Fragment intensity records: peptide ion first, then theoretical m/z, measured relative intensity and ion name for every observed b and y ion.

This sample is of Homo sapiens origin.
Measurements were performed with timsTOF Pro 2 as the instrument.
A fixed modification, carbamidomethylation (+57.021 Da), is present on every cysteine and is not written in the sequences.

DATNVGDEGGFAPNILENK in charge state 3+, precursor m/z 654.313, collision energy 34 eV
261.1557 378 y2
390.1983 401 y3
402.1619 459 b4
414.2347 488 y7^2
501.2303 476 b5
503.2824 505 y4
580.3090 837 y11^2
616.3665 575 y5
673.2787 267 b7
730.4094 238 y6
802.3214 296 b8
827.4622 999 y7
859.3428 325 b9
898.4993 929 y8
916.3643 343 b10
1045.5676 320 y9
1102.5891 203 y10
1159.6106 320 y11
1460.7017 250 y14

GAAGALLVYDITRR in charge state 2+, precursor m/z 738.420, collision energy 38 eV
328.1616 580 b5
432.2677 702 y3
441.2456 756 b6
545.3518 797 y4
554.3297 999 b7
653.3981 770 b8
660.3787 594 y5
823.4421 297 y6
922.5105 500 y7
931.4883 446 b10
1035.5946 648 y8
1145.6201 580 b12
1148.6786 594 y9
1301.7212 635 b13

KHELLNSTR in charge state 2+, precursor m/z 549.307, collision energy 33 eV
276.1666 266 y2
477.2416 255 y4
508.2878 333 b4
590.3256 588 y5
621.3719 372 b5
703.4097 305 y6
832.4523 999 y7
969.5112 311 y8

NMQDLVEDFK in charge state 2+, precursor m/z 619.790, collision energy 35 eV
246.0907 492 b2
294.1812 826 y2
374.1493 285 b3
409.2082 368 y3
489.1762 109 b4
538.2507 988 y4
602.2603 158 b5
637.3192 691 y5
701.3287 263 b6
750.4033 454 y6
830.3713 165 b7
865.4302 999 y7
945.3982 34 b8
993.4888 428 y8

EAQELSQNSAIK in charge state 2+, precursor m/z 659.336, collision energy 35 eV
260.1969 61 y2
329.1456 163 b3
331.2340 68 y3
418.2660 136 y4
458.1881 123 b4
532.3090 83 y5
571.2722 54 b5
658.3043 9 b6
660.3675 146 y6
747.3995 999 y7
786.3629 58 b7
860.4836 490 y8
900.4058 21 b8
987.4378 55 b9
989.5262 324 y9
1058.4749 95 b10
1117.5848 94 y10
1171.5590 26 b11
1188.6219 55 y11

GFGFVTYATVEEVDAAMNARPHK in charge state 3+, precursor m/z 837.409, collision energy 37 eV
609.3031 768 b6
772.3665 999 b7
843.4036 807 b8
1001.9862 563 y18^2
1051.5204 640 y19^2
1125.0546 768 y20^2
1209.6157 269 y11

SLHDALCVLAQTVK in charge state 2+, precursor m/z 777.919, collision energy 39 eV
338.1823 682 b3
347.2289 999 y3
453.2092 483 b4
475.2875 241 y4
524.2463 500 b5
546.3246 508 y5
637.3304 591 b6
659.4086 366 y6
758.4771 433 y7
797.3610 225 b7
896.4294 266 b8
918.5077 774 y8
1009.5135 358 b9
1031.5918 75 y9
1102.6289 83 y10
1208.6093 258 b11
1217.6559 200 y11
1354.7147 100 y12

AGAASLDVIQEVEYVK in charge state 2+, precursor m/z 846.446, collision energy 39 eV
200.1030 464 b3
246.1812 335 y2
271.1401 382 b4
358.1721 264 b5
409.2445 323 y3
471.2562 646 b6
538.2872 488 y4
586.2831 423 b7
637.3555 476 y5
685.3515 370 b8
766.3981 335 y6
798.4356 282 b9
894.4567 494 y7
926.4942 264 b10
1007.5408 523 y8
1055.5367 323 b11
1106.6093 323 y9
1221.6361 999 y10
1283.6478 370 b13
1334.7202 394 y11
1421.7522 118 y12
1492.7893 276 y13

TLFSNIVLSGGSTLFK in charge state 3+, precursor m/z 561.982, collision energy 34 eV
294.1812 992 y2
362.2074 654 b3
407.2653 579 y3
563.2824 999 b5
595.3450 406 y5
652.3665 315 y6
676.3665 383 b6
709.3879 631 y7
796.4199 571 y8
888.5189 240 b8
909.5040 481 y9
1008.5724 218 y10

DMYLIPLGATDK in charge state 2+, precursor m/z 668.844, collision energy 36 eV
247.0747 999 b2
363.1874 736 y3
410.1380 724 b3
491.2460 845 y5
523.2221 933 b4
701.3828 560 y7
814.4669 99 y8
927.5510 637 y9
1090.6143 395 y10

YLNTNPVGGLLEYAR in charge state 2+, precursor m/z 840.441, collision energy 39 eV
246.1561 169 y2
277.1547 128 b2
391.1976 274 b3
409.2194 82 y3
492.2453 262 b4
538.2620 453 y4
606.2882 455 b5
651.3461 327 y5
703.3409 125 b6
764.4301 75 y6
802.4094 137 b7
821.4516 229 y7
859.4308 106 b8
878.4730 176 y8
977.5414 118 y9
1029.5364 87 b10
1074.5942 999 y10
1188.6372 200 y11
1271.6631 84 b12
1289.6848 53 y12
1403.7278 197 y13

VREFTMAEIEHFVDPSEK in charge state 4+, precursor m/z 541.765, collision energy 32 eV
288.1372 585 y5^2
363.1874 222 y3
385.2194 747 b3
460.2402 525 y4
532.2878 282 b4
575.2672 908 y5
600.7984 626 y10^2
633.3355 636 b5
674.3356 363 y6
700.8383 999 y12^2
764.3760 676 b6
795.3927 333 b13^2
821.4039 525 y7
1206.5824 484 b10